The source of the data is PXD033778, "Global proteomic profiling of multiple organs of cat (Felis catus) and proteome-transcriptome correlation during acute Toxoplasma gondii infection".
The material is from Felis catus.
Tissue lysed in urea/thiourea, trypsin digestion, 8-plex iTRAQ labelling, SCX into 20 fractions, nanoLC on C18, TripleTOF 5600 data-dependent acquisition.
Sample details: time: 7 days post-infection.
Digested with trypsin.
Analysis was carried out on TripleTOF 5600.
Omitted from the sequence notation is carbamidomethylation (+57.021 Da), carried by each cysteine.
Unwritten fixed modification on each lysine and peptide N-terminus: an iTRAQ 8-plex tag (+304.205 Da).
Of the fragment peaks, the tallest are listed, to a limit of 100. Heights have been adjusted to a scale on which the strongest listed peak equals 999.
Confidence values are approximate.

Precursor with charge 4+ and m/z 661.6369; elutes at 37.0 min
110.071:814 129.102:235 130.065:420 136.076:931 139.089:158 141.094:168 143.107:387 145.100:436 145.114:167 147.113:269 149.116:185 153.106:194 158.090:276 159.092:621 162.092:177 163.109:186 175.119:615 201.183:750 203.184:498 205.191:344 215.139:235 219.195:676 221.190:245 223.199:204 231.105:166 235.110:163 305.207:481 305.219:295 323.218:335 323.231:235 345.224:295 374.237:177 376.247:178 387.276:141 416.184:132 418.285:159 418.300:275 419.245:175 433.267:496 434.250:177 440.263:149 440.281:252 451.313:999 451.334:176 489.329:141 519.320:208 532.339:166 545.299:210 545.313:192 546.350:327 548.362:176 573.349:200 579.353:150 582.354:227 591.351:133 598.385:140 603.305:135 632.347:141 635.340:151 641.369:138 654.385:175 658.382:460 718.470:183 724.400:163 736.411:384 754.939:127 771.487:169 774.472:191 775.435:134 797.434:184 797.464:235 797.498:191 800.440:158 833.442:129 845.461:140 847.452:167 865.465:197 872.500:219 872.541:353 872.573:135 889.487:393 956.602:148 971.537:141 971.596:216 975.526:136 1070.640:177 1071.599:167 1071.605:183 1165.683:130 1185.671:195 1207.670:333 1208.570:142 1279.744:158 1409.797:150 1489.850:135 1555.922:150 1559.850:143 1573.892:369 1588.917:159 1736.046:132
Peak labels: y1 +R 175.119, y3 +GL 345.224, y5 +AE 545.299, y6 +L 658.382, y7 +L 771.487, y9 +VT 971.596, y10 +V 1070.640, y11 +D 1185.671, b1 +Q 433.267, b2 +L 546.350, b4 +LD 774.472, b5 +D 889.487, b8 +HKD 1573.892, b10+++ +VV 591.351, y1-NH3 158.090, y6-NH3 641.369, H immonium 110.071
Best candidate: QLLDDHKDVVTLLAEGLR
Est. probability: 99%
Monoisotopic mass: 2642.5217 Da
Precursor mass error: -1.2 ppm
Cleavages seen: 13 of 17
Protein's organism: Felis catus